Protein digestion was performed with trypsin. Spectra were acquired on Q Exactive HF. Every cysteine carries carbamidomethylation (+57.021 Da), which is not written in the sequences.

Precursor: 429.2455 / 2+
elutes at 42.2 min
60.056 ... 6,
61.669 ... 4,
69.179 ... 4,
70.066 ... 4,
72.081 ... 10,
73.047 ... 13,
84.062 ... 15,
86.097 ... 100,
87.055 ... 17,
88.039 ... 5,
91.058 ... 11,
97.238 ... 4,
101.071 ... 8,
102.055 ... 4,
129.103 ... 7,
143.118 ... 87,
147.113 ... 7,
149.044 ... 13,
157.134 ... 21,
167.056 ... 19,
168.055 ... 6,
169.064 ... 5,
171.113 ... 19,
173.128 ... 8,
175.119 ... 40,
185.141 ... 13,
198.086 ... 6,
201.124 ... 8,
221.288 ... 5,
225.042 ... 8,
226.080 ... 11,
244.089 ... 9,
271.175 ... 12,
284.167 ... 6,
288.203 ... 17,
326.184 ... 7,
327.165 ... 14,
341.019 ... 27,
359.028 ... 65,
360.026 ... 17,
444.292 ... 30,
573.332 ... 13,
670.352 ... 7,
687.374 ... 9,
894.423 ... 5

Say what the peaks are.
y1 175.119
y2 288.203
y4 444.292
y5 573.332
y6 687.374
b2 171.113
y2-NH3 271.175
y6-NH3 670.352
a2 143.118
immonium V 72.081
immonium L/I 86.097
immonium N 87.055
immonium E 102.055

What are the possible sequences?
- GLNEGVIR [99%]

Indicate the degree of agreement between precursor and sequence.
The expected m/z is 429.2456, making the error -0.3 ppm.